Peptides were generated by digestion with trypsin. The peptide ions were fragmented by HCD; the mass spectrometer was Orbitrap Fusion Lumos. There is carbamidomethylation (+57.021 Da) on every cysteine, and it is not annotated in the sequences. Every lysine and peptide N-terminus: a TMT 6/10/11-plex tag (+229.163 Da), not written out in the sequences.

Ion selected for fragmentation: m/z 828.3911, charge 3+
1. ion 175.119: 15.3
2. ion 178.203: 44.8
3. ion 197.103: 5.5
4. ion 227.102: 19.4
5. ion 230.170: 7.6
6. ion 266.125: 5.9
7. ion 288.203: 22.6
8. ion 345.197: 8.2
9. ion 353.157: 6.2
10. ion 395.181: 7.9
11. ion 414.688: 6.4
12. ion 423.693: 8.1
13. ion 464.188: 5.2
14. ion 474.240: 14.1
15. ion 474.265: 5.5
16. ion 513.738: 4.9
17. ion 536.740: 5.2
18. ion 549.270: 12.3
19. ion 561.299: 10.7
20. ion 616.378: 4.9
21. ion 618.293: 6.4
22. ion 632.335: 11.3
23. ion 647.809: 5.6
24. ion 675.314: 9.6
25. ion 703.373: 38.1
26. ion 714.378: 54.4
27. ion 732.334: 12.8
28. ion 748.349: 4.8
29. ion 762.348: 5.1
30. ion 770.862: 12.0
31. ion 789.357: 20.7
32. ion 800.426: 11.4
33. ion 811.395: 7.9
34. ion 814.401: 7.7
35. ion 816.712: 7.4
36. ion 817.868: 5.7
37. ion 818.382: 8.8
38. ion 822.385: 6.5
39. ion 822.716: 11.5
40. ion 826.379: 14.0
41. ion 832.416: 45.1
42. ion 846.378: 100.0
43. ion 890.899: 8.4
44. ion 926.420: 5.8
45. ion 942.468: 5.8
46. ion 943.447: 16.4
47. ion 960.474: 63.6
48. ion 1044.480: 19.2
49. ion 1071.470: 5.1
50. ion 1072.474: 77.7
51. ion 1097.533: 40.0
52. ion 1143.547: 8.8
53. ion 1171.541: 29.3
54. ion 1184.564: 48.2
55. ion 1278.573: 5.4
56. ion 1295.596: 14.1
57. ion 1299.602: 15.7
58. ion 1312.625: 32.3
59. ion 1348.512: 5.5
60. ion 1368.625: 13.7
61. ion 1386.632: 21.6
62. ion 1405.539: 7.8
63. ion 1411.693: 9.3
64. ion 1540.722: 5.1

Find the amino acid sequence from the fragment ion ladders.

Precursor (3+) at m/z 828.3911: neutral mass 2482.151 Da.

y fragments, read from the C-terminus, starting with one water and one proton (19.018):
y1 175.119: +156.101 = R
y2 288.203: +113.084 = L/I
y 474.265: +186.062 = possibly W, or A + D, or E + G
y 561.299: +87.034 = S
y 632.335: +71.036 = A
y 703.373: +71.038 = A
y 832.416: +129.043 = E
y 960.474: +128.058 = Q
y 1097.533: +137.059 = H
y 1184.564: +87.031 = S
y 1312.625: +128.061 = Q
y 1411.693: +99.068 = V
y 1540.722: +129.029 = E
Final y -> MH+: 942.44 = an unresolved gap

b ladder, read from the N-terminal end, beginning with a proton (1.007):
b1 345.197: +344.190 = D with the terminal +229.16
b2 474.240: +129.043 = E
b4 618.293: +144.053 = possibly G + S
b5 675.314: +57.021 = G
b6 732.334: +57.020 = G
b7 789.357: +57.023 = G
b8 846.378: +57.021 = G
b10 1072.474: +226.096 = possibly E + P
b11 1171.541: +99.067 = V
b12 1299.602: +128.061 = Q
b13 1386.632: +87.030 = S

The complement of y 1540.722 lies 97.07 from b 846.378: P

Result: DE[144.053 Da]GGGGPEVQSHQEAAS[186.062 Da]LR, incomplete where a mass is shown. Read L as L or I.

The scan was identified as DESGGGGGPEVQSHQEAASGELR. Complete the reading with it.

The gap of 144.053 is SG, calculated 144.053.
The gap of 186.062 is GE, calculated 186.064.
Total: 2482.152 Da calculated, 2482.151 Da from the precursor.

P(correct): 99%
Peak labels: y_1 = 175.119, internal PE = 227.102, whole tag = 230.170, internal HQ = 266.125, y_2 = 288.203, b_1 = 345.197, internal QSH = 353.157, b_2 = 474.240, y_4 = 474.265, y_10^2 = 549.270, y_5 = 561.299, b_4 = 618.293, y_6 = 632.335, y_12-H2O^2 = 647.809, b_5 = 675.314, y_7 = 703.373, b_6 = 732.334, b_14^2 = 762.348, b_7 = 789.357, y_8-H2O = 814.401, b_15-NH3^2 = 817.868, a_8 = 818.382, parent-H2O^3 = 822.385, parent-NH3^3 = 822.716, b_15^2 = 826.379, y_8 = 832.416, b_8 = 846.378, b_16^2 = 890.899, b_17^2 = 926.420, y_9-H2O = 942.468, y_9 = 960.474, a_10 = 1044.480, b_10 = 1072.474, y_10 = 1097.533, a_11 = 1143.547, b_11 = 1171.541, y_11 = 1184.564, y_12-NH3 = 1295.596, b_12 = 1299.602, y_12 = 1312.625, b_13-H2O = 1368.625, b_13 = 1386.632, y_13 = 1411.693, y_14 = 1540.722